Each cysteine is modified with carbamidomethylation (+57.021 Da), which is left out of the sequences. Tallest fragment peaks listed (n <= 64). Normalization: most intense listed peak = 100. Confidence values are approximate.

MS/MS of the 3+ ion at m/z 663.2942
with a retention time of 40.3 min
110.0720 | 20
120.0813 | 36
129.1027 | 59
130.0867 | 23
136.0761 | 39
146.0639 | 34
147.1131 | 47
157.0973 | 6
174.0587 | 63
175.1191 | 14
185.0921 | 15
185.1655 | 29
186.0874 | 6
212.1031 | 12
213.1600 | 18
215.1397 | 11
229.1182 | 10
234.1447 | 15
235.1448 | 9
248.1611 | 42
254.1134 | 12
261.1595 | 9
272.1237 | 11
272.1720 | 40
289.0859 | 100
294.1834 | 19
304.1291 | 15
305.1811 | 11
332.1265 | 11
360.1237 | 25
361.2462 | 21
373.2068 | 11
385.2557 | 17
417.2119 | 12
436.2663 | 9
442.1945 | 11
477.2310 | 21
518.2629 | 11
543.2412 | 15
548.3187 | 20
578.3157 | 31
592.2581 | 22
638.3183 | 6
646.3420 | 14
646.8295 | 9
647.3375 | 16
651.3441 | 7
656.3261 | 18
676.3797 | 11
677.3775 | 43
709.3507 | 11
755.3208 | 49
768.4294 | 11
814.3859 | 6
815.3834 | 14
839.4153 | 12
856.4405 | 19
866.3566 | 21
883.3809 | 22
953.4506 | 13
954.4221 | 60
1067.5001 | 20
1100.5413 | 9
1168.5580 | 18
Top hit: [Carbamyl]-MDAPSSSTTLAQYDNESK
Reliability: 99%
Modified residues: carbamylation on the N-terminus | Error: +6.6 ppm | Matched intensity: 33% | From protein: Cytoplasmic tyrosine-protein kinase BMX (BMX, P51813) | Position in protein: 182-199 | Species: Homo sapiens | Neutral mass: 1986.861 Da
Ions assigned:
110.0720 | 20 = ?
120.0813 | 36 = ?
129.1027 | 59 = y1-H2O
130.0867 | 23 = y1-NH3
136.0761 | 39 = immonium Y
146.0639 | 34 = ?
147.1131 | 47 = y1
157.0973 | 6 = ?
174.0587 | 63 = ?
175.1191 | 14 = ?
185.0921 | 15 = ?
185.1655 | 29 = ?
186.0874 | 6 = ?
212.1031 | 12 = ?
213.1600 | 18 = ?
215.1397 | 11 = ?
229.1182 | 10 = ?
234.1447 | 15 = y2
235.1448 | 9 = ?
248.1611 | 42 = ?
254.1134 | 12 = PSS-H2O internal
261.1595 | 9 = ?
272.1237 | 11 = PSS internal
272.1720 | 40 = ?
289.0859 | 100 = ?
294.1834 | 19 = ?
304.1291 | 15 = ?
305.1811 | 11 = ?
332.1265 | 11 = ?
360.1237 | 25 = ?
361.2462 | 21 = ?
373.2068 | 11 = ?
385.2557 | 17 = ?
417.2119 | 12 = ?
436.2663 | 9 = ?
442.1945 | 11 = y7^2
477.2310 | 21 = y4
518.2629 | 11 = ?
543.2412 | 15 = ?
548.3187 | 20 = ?
578.3157 | 31 = ?
592.2581 | 22 = y5
638.3183 | 6 = ?
646.3420 | 14 = ?
646.8295 | 9 = ?
647.3375 | 16 = ?
651.3441 | 7 = ?
656.3261 | 18 = ?
676.3797 | 11 = ?
677.3775 | 43 = ?
709.3507 | 11 = ?
755.3208 | 49 = y6
768.4294 | 11 = ?
814.3859 | 6 = y15^2
815.3834 | 14 = ?
839.4153 | 12 = ?
856.4405 | 19 = ?
866.3566 | 21 = y7-NH3
883.3809 | 22 = y7
953.4506 | 13 = ?
954.4221 | 60 = y8
1067.5001 | 20 = y9
1100.5413 | 9 = ?
1168.5580 | 18 = y10

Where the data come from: Sample: Homo sapiens. Enzyme used for proteolysis: trypsin. Peptides were fragmented with HCD.